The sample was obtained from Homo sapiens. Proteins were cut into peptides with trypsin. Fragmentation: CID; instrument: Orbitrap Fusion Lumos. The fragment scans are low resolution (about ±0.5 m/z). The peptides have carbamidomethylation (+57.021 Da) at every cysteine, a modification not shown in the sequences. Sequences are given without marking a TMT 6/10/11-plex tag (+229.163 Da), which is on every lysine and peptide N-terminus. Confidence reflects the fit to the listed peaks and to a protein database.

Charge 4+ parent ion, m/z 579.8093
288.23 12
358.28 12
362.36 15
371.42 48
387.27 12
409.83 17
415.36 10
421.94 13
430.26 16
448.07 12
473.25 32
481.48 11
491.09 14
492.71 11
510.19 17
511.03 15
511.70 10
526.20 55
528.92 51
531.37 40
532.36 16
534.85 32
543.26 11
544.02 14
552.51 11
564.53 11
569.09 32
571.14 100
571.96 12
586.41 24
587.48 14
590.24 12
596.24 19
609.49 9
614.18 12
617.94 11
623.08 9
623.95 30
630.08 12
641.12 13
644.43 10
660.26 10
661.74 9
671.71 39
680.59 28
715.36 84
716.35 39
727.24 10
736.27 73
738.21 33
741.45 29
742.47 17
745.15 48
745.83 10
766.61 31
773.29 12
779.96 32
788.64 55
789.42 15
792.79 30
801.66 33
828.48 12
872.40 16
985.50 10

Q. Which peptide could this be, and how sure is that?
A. GADLEIEDAHGHTPLTLAAR [99%]

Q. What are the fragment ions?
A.
430.26  y_4
531.37  y_5
644.43  y_6
741.45  y_7
371.42  y_7++
421.94  y_8++
623.08  y_12++
680.59  y_13++
745.15  y_14++
801.66  y_15++
534.85  y_15+++
358.28  b_2
473.25  b_3
586.41  b_4
715.36  b_5
828.48  b_6
738.21  b_12++
788.64  b_13++
526.20  b_13+++
532.36  y_5 iso1
716.35  b_5 iso1
742.47  y_7 iso1